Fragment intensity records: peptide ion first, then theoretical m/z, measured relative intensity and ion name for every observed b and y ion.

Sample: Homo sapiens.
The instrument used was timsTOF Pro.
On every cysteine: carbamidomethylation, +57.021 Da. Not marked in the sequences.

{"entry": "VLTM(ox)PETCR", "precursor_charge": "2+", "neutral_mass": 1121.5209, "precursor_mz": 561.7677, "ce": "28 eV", "m_z": [314.207, 335.150, 436.197, 461.243, 558.296, 565.240, 662.293, 809.328, 910.376, 1023.460], "intensity": [14, 19, 4, 14, 15, 15, 100, 26, 26, 13], "annotation": ["b3+", "y2+", "y3+", "b4+", "b5+", "y4+", "y5+", "y6+", "y7+", "y8+"]}

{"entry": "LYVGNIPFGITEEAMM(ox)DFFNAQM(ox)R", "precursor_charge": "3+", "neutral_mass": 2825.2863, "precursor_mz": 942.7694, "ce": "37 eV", "m_z": [322.154, 433.245, 450.213, 635.293, 660.372, 757.424, 782.361, 876.855, 929.430, 1044.457, 1083.968], "intensity": [58, 100, 20, 38, 55, 38, 53, 80, 20, 55, 33], "annotation": ["y2+", "b4+", "y3+", "y5+", "b6+", "b7+", "y6+", "y14++", "y7+", "y8+", "y18++"]}

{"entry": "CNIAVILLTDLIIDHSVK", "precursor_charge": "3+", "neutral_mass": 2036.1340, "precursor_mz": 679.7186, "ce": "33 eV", "m_z": [459.202, 558.270, 698.383, 784.439, 811.467, 825.495, 924.551], "intensity": [45, 42, 63, 58, 16, 100, 30], "annotation": ["b4+", "b5+", "y6+", "b7+", "y7+", "y15++", "y8+"]}